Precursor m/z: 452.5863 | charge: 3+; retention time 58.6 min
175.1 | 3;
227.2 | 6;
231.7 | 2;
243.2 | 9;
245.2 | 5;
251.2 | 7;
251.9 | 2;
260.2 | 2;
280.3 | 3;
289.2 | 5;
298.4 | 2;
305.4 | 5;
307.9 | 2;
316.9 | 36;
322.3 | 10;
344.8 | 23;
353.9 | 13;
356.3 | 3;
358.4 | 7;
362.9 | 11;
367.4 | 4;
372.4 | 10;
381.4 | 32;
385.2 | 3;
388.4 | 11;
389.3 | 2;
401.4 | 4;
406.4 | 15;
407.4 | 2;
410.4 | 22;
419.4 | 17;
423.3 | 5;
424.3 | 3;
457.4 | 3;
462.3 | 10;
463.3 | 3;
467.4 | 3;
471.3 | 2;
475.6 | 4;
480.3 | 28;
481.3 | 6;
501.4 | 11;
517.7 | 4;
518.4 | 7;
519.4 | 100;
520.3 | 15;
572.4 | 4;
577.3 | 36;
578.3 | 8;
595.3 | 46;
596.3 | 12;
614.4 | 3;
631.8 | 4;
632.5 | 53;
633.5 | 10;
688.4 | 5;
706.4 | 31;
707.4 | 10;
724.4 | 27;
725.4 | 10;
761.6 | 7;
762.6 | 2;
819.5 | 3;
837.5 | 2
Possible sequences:
#1 [+304.2054]-TLLEDGTFR [confident]
Formula: C53[13C]7H98N15[15N]O19
Theoretical neutral mass: 1354.7399 Da
Mass error: -2.1 ppm
Matched intensity: 69%
Bonds covered: 8 of 8
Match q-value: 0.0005
Order not shown by the fragments: none
Peak assignments:
y1	175.1
y5++	298.4
b3++	316.9
y2	322.3
y6-H2O++	353.9
y6++	362.9
b4-H2O++	372.4
b4++	381.4
b1	406.4
b1 iso1	407.4
y7-H2O++	410.4
y7++	419.4
y3	423.3
y4-H2O	462.3
y4	480.3
y4 iso1	481.3
b2-H2O	501.4
b2	519.4
b2 iso1	520.3
y5	595.3
y5 iso1	596.3
b3-H2O	614.4
b3	632.5
b3 iso1	633.5
y6	724.4
y6 iso1	725.4
b4	761.6
b4 iso1	762.6
y7	837.5

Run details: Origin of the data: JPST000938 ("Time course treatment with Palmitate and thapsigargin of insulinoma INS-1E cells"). The biological material was derived from Rattus rattus. Sample conditions: material: INS-1E insulinoma cells; strain: INS-1E. Digestion protease: trypsin. The peptide ions were fragmented by CID; the mass spectrometer was LTQ Orbitrap Velos. MS2 resolution: low (0.5 m/z tolerance).